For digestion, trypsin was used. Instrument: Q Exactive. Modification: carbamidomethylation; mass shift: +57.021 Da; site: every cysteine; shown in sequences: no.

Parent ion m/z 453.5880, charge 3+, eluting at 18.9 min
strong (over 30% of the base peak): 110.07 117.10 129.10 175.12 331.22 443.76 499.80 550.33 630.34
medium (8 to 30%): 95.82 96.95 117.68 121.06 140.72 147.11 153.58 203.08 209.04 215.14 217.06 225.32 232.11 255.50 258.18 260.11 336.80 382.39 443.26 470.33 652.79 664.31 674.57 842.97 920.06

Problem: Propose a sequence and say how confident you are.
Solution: VCTLLSKPERR (0.99)

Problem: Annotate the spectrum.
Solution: 175.12 y1; 232.11 a2; 260.11 b2; 331.22 y2; 443.26 y7++; 499.80 y8++; 550.33 y9++; 630.34 y10++

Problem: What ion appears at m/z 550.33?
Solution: The peak at m/z 550.33 belongs to y9++, i.e. the last 9 residues (TLLSKPERR), charge 2+.